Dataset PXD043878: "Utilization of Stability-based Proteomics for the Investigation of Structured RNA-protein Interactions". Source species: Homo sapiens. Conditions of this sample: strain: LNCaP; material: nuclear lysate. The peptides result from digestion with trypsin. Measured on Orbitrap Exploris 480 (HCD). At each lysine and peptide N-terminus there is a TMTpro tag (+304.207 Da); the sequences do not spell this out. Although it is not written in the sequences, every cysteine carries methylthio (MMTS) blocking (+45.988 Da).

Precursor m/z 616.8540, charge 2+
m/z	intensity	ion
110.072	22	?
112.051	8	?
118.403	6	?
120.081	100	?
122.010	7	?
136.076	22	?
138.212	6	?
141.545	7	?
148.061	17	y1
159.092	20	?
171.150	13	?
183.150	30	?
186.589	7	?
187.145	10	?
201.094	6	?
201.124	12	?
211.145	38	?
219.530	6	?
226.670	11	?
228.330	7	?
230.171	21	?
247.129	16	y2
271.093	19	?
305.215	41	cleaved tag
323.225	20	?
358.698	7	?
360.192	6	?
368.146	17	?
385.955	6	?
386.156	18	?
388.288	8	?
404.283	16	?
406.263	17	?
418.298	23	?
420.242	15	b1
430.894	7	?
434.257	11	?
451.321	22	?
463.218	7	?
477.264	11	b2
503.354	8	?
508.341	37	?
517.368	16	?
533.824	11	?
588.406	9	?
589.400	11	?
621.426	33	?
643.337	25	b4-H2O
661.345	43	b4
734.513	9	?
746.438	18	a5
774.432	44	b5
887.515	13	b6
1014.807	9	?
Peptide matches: {"DGPSLLVVE": 0.99}
Modified residues: only the fixed ones; Molecular formula: C49[13C]7H94N10[15N]2O18; Backbone bonds with an ion: 7 of 8; Species: Homo sapiens; Measured neutral mass: 1231.693 Da; Peptide ends: one end was not made by the enzyme; Order not fixed by the main ion series: P3-S4